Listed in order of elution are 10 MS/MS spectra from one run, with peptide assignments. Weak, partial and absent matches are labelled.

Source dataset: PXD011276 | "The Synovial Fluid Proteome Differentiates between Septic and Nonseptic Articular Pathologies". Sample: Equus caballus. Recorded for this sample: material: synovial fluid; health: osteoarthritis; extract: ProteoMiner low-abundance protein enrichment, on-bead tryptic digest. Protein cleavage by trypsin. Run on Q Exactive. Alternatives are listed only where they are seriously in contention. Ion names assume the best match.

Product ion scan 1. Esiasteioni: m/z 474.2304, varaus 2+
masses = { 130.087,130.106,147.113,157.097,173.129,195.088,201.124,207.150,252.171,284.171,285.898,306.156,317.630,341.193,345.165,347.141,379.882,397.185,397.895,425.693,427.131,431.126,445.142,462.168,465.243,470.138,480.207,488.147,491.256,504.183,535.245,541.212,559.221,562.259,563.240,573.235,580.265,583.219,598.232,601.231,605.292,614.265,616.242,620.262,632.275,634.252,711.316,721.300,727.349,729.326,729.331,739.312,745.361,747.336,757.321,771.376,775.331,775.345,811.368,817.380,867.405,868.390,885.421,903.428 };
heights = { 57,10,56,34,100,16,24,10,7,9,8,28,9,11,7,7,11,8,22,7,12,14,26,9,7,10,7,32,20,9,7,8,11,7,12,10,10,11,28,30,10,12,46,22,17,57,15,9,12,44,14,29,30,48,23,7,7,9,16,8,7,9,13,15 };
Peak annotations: 147.11 -> y1 +K; 284.17 -> y2 +H; 341.19 -> y3 +G; 634.25 -> y6 +GPD[Cation:Al]; 317.63 -> y6(2+); 747.34 -> y7 +I; 201.12 -> b2 +TV; 130.09 -> y1-NH3; 462.17 -> y4-H2O; 559.22 -> y5-H2O; 616.24 -> y6-H2O; 729.33 -> y7-H2O; 173.13 -> a2; 431.13 -> internal PD[Cation:Al]GH
Ranked matches:
1. TVIGPDGHK, carrying an aluminium ion in place of three protons (+23.958 Da) at an undetermined site [0.90]
Neutral mass: 946.446 Da

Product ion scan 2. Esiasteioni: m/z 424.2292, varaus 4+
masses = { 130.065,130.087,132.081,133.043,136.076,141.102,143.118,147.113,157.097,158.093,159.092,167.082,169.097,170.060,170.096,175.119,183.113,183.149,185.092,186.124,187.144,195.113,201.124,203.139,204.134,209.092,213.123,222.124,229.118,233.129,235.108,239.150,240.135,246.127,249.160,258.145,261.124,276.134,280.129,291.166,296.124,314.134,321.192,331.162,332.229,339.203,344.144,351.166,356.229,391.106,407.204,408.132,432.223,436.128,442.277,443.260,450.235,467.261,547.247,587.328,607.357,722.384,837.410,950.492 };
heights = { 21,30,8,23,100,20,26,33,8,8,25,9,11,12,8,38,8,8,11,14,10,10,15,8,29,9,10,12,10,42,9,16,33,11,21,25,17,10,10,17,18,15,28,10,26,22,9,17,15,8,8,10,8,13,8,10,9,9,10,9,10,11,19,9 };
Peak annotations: 147.11 -> y1 +K; 332.23 -> y2 +K[Carbamidomethyl]; 607.36 -> y4 +FQ; 722.38 -> y5 +D; 837.41 -> y6 +D; 950.49 -> y7 +L; 356.23 -> b3 +QKV; 130.09 -> y1-NH3; 442.28 -> y3-H2O; 443.26 -> y3-NH3; 239.15 -> b2-H2O; 240.14 -> b2-NH3; 339.20 -> b3-NH3; 467.26 -> b4-NH3; 344.14 -> internal LDD; 136.08 -> imm Y
Ranked matches:
1. QKVQPYLDDFQK[Carbamidomethyl]K [0.65]
2. QKVQPYLDDFQKK[Carbamidomethyl] [0.10]
The peaks do not settle the modification site.
Neutral mass: 1692.888 Da

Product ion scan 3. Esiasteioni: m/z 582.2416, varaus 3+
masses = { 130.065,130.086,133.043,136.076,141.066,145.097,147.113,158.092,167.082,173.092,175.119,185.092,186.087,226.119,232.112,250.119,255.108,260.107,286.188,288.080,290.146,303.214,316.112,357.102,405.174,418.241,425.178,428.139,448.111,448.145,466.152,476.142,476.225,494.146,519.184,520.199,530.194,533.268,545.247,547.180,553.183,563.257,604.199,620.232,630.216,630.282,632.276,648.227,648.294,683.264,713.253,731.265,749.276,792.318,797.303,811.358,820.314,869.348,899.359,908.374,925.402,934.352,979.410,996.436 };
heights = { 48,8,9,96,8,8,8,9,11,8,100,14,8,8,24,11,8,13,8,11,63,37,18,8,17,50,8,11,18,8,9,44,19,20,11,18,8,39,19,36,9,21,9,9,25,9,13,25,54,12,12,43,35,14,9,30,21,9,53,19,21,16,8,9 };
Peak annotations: 147.11 -> y1 +K; 303.21 -> y2 +R; 418.24 -> y3 +D; 533.27 -> y4 +D; 648.29 -> y5 +D; 811.36 -> y6 +Y; 925.40 -> y7 +N; 996.44 -> y8 +A; 648.23 -> b5; 749.28 -> b6 +T; 820.31 -> b7 +A; 934.35 -> b8 +N; 130.09 -> y1-NH3; 286.19 -> y2-NH3; 630.28 -> y5-H2O; 908.37 -> y7-NH3; 979.41 -> y8-NH3; 316.11 -> b2-H2O; 476.14 -> b3-H2O; 547.18 -> b4-H2O; 630.22 -> b5-H2O; 731.27 -> b6-H2O; 620.23 -> a5; 792.32 -> a7; 145.10 -> internal TA-CO; 158.09 -> internal AN-CO; 167.08 -> internal T[Dehydrated]T-H2O; 173.09 -> internal TA; 185.09 -> internal T[Dehydrated]T; 186.09 -> internal AN; 133.04 -> imm C(cam); 136.08 -> imm Y
Ranked matches:
1. M[Oxidation]WC[Carbamidomethyl]AT[Dehydrated]TANYDDDRK [0.30]
2. M[Oxidation]WC[Carbamidomethyl]ATT[Dehydrated]ANYDDDRK [0.10]
The peaks do not settle the modification site.
Neutral mass: 1743.703 Da

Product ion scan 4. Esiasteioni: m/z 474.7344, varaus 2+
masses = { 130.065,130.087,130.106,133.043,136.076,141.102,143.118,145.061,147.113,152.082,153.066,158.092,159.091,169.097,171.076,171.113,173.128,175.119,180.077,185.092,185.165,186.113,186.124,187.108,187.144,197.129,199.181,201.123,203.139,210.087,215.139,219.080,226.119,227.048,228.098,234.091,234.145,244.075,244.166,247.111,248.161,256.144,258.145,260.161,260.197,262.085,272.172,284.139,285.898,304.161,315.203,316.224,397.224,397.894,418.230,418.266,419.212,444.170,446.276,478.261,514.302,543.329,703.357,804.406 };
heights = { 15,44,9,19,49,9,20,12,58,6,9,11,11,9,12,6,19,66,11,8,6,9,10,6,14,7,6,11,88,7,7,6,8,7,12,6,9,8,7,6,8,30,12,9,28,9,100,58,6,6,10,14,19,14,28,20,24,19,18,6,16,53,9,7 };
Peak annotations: 147.11 -> y1 +K; 260.20 -> y2 +L; 446.28 -> y3 +W; 543.33 -> y4 +P; 703.36 -> y5 +C[Carbamidomethyl]; 804.41 -> y6 +T; 145.06 -> b2 +GS; 130.09 -> y1-NH3; 228.10 -> b3-H2O; 397.22 -> internal PWL; 444.17 -> internal C[Carbamidomethyl]PW; 133.04 -> imm C(cam); 159.09 -> imm W
Ranked matches:
1. GSTC[Carbamidomethyl]PWLK [0.99]
Error: +0.8 ppm
Share of listed intensity explained: 26%
Neutral mass: 947.454 Da
Stretches of unproven order: G1-S2

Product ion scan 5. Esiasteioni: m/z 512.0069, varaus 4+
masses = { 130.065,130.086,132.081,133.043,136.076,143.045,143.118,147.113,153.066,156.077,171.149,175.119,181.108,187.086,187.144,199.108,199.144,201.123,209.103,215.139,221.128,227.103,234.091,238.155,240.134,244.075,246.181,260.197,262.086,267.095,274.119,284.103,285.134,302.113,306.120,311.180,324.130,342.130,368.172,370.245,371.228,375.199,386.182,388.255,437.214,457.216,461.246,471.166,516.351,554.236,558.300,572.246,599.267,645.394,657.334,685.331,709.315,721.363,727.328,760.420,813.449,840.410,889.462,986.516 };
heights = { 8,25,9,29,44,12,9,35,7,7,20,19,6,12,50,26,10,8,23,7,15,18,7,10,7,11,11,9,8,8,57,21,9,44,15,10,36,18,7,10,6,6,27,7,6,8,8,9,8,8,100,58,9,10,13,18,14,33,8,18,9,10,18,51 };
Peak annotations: 147.11 -> y1 +K; 260.20 -> y2 +I; 388.26 -> y3 +Q; 516.35 -> y4 +K; 645.39 -> y5 +E; 760.42 -> y6 +D; 889.46 -> y7 +E; 986.52 -> y8 +P; 386.18 -> b3 +TFH; 457.22 -> b4 +A; 572.25 -> b5 +D; 685.33 -> b6 +I; 130.09 -> y1-NH3; 370.25 -> y3-H2O; 371.23 -> y3-NH3; 368.17 -> b3-H2O; 554.24 -> b5-H2O; 221.13 -> a2; 657.33 -> a6; 324.13 -> internal HAD; 342.13 -> internal PED; 437.21 -> internal HADI; 599.27 -> internal PEDEK; 727.33 -> internal PEDEKQ; 133.04 -> imm C(cam)
Ranked matches:
1. TFHADIC[Carbamidomethyl]TLPEDEKQIK [0.99]
Error: +2.4 ppm
Share of listed intensity explained: 39%
Neutral mass: 2043.998 Da
Stretches of unproven order: T1-H3, C7-L9

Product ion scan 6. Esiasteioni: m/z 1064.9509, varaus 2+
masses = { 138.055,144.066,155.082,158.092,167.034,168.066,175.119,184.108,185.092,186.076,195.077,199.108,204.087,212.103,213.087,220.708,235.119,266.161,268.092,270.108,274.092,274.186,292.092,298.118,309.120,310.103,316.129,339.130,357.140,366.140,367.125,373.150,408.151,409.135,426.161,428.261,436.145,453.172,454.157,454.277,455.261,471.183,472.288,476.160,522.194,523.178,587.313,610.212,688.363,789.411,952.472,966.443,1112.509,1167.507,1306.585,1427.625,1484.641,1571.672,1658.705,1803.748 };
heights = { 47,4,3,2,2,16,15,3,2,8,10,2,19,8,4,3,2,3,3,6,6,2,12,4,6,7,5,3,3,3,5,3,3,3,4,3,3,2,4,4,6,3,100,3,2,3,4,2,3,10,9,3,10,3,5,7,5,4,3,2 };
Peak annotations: 175.12 -> y1 +R; 274.19 -> y2 +V; 472.29 -> y4 +PT; 587.31 -> y5 +D; 688.36 -> y6 +T; 789.41 -> y7 +T; 952.47 -> y8 +Y; 1112.51 -> y9 +C[Carbamidomethyl]; 1427.63 -> y11 +PW[Dioxidation]; 1484.64 -> y12 +G; 1571.67 -> y13 +S; 1658.71 -> y14 +S; 212.10 -> b2 +NP; 471.18 -> b5 +DGS; 158.09 -> y1-NH3; 454.28 -> y4-H2O; 455.26 -> y4-NH3; 195.08 -> b2-NH3; 309.12 -> b3-H2O; 310.10 -> b3-NH3; 366.14 -> b4-H2O; 367.13 -> b4-NH3; 453.17 -> b5-H2O; 454.16 -> b5-NH3; 184.11 -> a2; 155.08 -> internal GP; 185.09 -> internal PD-CO; 199.11 -> internal PT; 213.09 -> internal PD; 270.11 -> internal PDG; 316.13 -> internal PW[Dioxidation]; 357.14 -> internal PDGS; 373.15 -> internal GPW[Dioxidation]; 476.16 -> internal PW[Dioxidation]C[Carbamidomethyl]
Ranked matches:
1. NPDGSSSGPW[Dioxidation]C[Carbamidomethyl]YTTDPTVR [0.90]
Error: +3.2 ppm
Share of listed intensity explained: 61%
Neutral mass: 2127.887 Da
Stretches of unproven order: N1-P2, D3-S5, P9-W10, P16-T17

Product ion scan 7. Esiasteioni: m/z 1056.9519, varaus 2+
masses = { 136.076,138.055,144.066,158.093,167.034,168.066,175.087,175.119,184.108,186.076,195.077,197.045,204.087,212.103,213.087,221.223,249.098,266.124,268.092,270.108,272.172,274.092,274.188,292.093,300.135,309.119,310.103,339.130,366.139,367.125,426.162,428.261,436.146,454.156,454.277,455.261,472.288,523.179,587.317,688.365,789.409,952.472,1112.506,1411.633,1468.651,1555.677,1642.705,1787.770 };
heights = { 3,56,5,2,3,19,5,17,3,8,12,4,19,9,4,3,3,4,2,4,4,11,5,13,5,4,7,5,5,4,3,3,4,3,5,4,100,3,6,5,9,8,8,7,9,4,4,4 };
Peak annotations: 175.12 -> y1 +R; 274.19 -> y2 +V; 472.29 -> y4 +PT; 587.32 -> y5 +D; 688.37 -> y6 +T; 789.41 -> y7 +T; 952.47 -> y8 +Y; 1112.51 -> y9 +C[Carbamidomethyl]; 1411.63 -> y11 +PW[Oxidation]; 1468.65 -> y12 +G; 1555.68 -> y13 +S; 1642.71 -> y14 +S; 212.10 -> b2 +NP; 158.09 -> y1-NH3; 454.28 -> y4-H2O; 455.26 -> y4-NH3; 195.08 -> b2-NH3; 309.12 -> b3-H2O; 310.10 -> b3-NH3; 366.14 -> b4-H2O; 367.13 -> b4-NH3; 454.16 -> b5-NH3; 184.11 -> a2; 213.09 -> internal PD; 270.11 -> internal PDG; 300.14 -> internal PW[Oxidation]; 136.08 -> imm Y
Ranked matches:
1. NPDGSSSGPW[Oxidation]C[Carbamidomethyl]YTTDPTVR [0.50]
2. NPDGSSSGP[Oxidation]WC[Carbamidomethyl]YTTDPTVR [0.20]
The peaks do not settle the modification site.
Neutral mass: 2111.889 Da

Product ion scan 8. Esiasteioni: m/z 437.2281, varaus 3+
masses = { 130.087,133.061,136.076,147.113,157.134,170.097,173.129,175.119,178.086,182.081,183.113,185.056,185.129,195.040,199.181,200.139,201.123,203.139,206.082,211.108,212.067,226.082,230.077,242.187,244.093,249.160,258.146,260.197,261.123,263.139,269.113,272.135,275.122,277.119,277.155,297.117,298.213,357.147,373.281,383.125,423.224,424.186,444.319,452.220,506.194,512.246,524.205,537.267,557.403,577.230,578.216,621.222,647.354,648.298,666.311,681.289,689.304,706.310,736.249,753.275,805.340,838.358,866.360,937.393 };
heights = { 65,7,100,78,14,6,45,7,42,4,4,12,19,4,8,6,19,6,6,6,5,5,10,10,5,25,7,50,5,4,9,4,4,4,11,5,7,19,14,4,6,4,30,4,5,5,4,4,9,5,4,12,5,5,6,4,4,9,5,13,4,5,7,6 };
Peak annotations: 147.11 -> y1 +K; 260.20 -> y2 +L; 373.28 -> y3 +L; 444.32 -> y4 +A; 557.40 -> y5 +I; 230.08 -> b2 +DN; 753.28 -> b6; 866.36 -> b7 +I; 937.39 -> b8 +A; 130.09 -> y1-NH3; 242.19 -> y2-H2O; 212.07 -> b2-H2O; 621.22 -> b5-NH3; 736.25 -> b6-NH3; 838.36 -> a7; 298.21 -> internal IAL; 524.21 -> internal LD[Cation:Al]RD
Ranked matches:
1. DNLDRDIALLK plus an aluminium ion in place of three protons (+23.958 Da), site not determined [0.90]
Neutral mass: 1308.662 Da

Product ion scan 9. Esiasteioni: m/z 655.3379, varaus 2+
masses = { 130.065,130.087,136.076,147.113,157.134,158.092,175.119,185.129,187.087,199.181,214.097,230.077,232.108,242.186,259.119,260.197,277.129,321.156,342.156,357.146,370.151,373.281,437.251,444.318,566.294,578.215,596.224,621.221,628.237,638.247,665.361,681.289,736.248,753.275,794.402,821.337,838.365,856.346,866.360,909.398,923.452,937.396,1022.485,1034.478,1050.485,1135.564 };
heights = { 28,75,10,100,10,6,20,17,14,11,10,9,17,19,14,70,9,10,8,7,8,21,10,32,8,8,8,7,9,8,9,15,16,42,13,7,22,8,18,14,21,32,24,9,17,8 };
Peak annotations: 147.11 -> y1 +K; 260.20 -> y2 +L; 373.28 -> y3 +L; 444.32 -> y4 +A; 230.08 -> b2 +DN; 638.25 -> b5 +LD[Cation:Al]R; 753.28 -> b6 +D; 866.36 -> b7 +I; 937.40 -> b8 +A; 1050.49 -> b9 +L; 130.09 -> y1-NH3; 242.19 -> y2-H2O; 621.22 -> b5-NH3; 736.25 -> b6-NH3; 838.37 -> a7; 909.40 -> a8; 1022.49 -> a9; 157.13 -> internal IA-CO; 185.13 -> internal IA
Ranked matches:
1. DNLDRDIALLK plus an aluminium ion in place of three protons (+23.958 Da), site not determined [0.90]
Neutral mass: 1308.661 Da

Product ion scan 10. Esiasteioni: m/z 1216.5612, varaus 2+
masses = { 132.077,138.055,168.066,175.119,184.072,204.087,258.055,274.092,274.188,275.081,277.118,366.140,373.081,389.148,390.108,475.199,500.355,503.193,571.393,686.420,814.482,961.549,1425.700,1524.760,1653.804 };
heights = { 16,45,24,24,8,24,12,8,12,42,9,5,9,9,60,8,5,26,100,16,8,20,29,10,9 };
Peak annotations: 175.12 -> y1 +R; 274.19 -> y2 +V; 500.36 -> y4 +LI; 571.39 -> y5 +A; 686.42 -> y6 +N[Deamidated]; 814.48 -> y7 +Q; 961.55 -> y8 +F; 1425.70 -> y12; 1524.76 -> y13 +V; 1653.80 -> y14 +E; 275.08 -> b2 +NC[Carbamidomethyl]; 390.11 -> b3 +D; 503.19 -> b4 +L; 258.06 -> b2-NH3; 373.08 -> b3-NH3; 475.20 -> a4; 277.12 -> internal FE; 389.15 -> internal C[Carbamidomethyl]DL
Ranked matches:
1. NC[Carbamidomethyl]DLFEEVGEYDFQN[Deamidated]ALIVR [0.99]
Error: +3.1 ppm
Share of listed intensity explained: 76%
Neutral mass: 2431.108 Da
Stretches of unproven order: N1-C2, F5-E6, G9-D12